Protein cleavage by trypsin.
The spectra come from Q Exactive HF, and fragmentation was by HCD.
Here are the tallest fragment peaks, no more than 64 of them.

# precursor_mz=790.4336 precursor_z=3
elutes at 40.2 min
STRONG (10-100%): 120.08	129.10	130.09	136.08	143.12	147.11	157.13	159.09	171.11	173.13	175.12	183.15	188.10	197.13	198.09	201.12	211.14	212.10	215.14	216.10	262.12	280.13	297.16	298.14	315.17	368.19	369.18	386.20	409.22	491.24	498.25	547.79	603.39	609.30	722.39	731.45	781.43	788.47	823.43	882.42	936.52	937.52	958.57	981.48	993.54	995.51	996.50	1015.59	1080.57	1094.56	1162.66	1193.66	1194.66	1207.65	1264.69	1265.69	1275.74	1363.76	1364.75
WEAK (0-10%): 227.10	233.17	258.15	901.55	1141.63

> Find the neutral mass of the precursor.
2368.279 Da, i.e. (m/z − 1.00728) × 3.

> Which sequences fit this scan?
LPGYVAHQEVIFGGLGQTLTIR
Conf.: 99%
Alternatives: none close

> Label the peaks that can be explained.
[(175.12, "y1"), (603.39, "y5"), (731.45, "y6"), (788.47, "y7"), (901.55, "y8"), (958.57, "y9"), (1015.59, "y10"), (1162.66, "y11"), (1275.74, "y12"), (211.14, "b2"), (498.25, "b9²⁺"), (1094.56, "b10"), (547.79, "b10²⁺"), (1207.65, "b11"), (183.15, "a2"), (262.12, "internal-FGG"), (120.08, "F immonium"), (136.08, "Y immonium")]

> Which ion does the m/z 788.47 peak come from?
mz=788.47; ion=y7; description=the last 7 residues (GQTLTIR), charge 1+

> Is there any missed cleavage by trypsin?
There are none.

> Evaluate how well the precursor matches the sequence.
Error in ppm: -4.8 (calculated m/z 790.4374).